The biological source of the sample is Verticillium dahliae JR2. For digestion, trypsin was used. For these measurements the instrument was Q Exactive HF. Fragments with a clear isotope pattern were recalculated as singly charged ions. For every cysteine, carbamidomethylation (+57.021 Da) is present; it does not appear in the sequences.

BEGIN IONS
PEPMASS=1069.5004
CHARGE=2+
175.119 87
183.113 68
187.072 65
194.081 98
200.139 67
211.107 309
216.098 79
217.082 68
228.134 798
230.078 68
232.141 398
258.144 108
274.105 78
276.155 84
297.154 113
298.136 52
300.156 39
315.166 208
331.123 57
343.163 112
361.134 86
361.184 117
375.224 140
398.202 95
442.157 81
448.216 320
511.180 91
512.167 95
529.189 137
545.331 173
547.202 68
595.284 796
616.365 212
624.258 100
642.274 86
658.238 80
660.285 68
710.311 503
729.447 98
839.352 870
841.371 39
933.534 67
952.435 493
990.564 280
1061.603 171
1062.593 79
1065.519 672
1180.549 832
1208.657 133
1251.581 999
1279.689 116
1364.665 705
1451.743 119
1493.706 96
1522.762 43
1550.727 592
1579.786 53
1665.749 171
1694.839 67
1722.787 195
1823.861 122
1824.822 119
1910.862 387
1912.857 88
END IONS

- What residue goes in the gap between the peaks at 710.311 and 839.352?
  Here the gap is 129.041, a match for glutamate (E) with its residue mass of 129.043.

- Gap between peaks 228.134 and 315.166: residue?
  The match is serine (S): gap 87.032, residue mass 87.032.

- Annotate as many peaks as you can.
  m/z 175.119: y1+
m/z 232.141: y2+
m/z 361.184: y3+
m/z 448.216: y4+
m/z 595.284: y5+
m/z 710.311: y6+
m/z 839.352: y7+
m/z 952.435: y8+
m/z 1065.519: y9+
m/z 1180.549: y10+
m/z 1251.581: y11+
m/z 1364.665: y12+
m/z 1493.706: y13+
m/z 1550.727: y14+
m/z 1665.749: y15+
m/z 1722.787: y16+
m/z 1910.862: y18+
m/z 228.134: b2+
m/z 315.166: b3+
m/z 211.107: b2-NH3+
m/z 297.154: b3-H2O+
m/z 298.136: b3-NH3+
m/z 398.202: b4-H2O+
m/z 200.139: a2+
m/z 187.072: int(GE)
m/z 216.098: int(QS)
m/z 217.082: int(SE)
m/z 230.078: int(GDG)
m/z 274.105: int(TGD)
m/z 300.156: int(GEL)
m/z 331.123: int(TGDG)
m/z 361.134: int(STGD)

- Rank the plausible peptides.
  VQSTGDGELADLIEDFSEGR (confidence 0.99)

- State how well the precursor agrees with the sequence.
  The theoretical m/z is 1069.4978, which gives an error of +2.4 ppm.